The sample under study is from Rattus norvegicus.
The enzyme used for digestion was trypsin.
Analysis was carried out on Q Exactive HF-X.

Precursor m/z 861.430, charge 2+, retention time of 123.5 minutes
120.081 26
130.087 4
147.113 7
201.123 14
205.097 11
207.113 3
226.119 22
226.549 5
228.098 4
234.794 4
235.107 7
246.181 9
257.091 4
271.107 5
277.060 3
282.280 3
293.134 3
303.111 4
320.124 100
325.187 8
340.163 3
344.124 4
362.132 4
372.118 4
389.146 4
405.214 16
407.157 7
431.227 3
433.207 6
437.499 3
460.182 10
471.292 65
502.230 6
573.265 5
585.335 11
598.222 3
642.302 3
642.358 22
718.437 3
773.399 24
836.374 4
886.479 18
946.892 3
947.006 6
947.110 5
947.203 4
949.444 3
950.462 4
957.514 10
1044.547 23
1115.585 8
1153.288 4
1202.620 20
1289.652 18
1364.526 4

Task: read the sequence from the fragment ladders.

The precursor at m/z 861.430 with charge 2+ has a neutral mass of 1720.845 Da.

y ions in order from the C-terminus, measured from water plus a proton (19.018):
y1 147.113: +128.095 = K
y2 246.181: +99.068 = V
y4 471.292: +225.111 = a mass that would fit P + Q
y5 585.335: +114.043 = N
y6 642.358: +57.023 = G
y7 773.399: +131.041 = M
y8 886.479: +113.080 = L/I
y9 957.514: +71.035 = A
y10 1044.547: +87.033 = S
y11 1115.585: +71.038 = A
y12 1202.620: +87.035 = S
y13 1289.652: +87.032 = S
Final y -> MH+: 432.20 = a gap, not read here

b series | from N-terminus | start H+ (1.007):
b2 205.097: +204.090 = a mass that would fit F + G
b3 320.124: +115.027 = D
b4 433.207: +113.083 = L/I
b(n) 836.374: +403.167 = a gap, not read here

That gives (204.090 Da)DLSSASALMGN(225.111 Da)VK; these steps do not settle the rest. I and L are not distinguished.

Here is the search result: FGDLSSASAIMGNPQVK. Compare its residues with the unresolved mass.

204.090 Da is FG, whose residues add up to 204.090.
225.111 Da is PQ, whose residues add up to 225.111.
The whole peptide comes to 1720.845 Da, against 1720.845 measured.

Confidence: 0.99
Annotation: y1 (147.11), y2 (246.18), y4 (471.29), y5 (585.34), y6 (642.36), y7 (773.40), y8 (886.48), y9 (957.51), y10 (1044.55), y11 (1115.59), y12 (1202.62), y13 (1289.65), b2 (205.10), b3 (320.12), b4 (433.21), b9 (836.37), y1-NH3 (130.09), b5-H2O (502.23), a4 (405.21), internal-LS (201.12), internal-PQ (226.12), internal-MGN (303.11), internal-PQV (325.19), internal-NPQ (340.16), imm. F (120.08)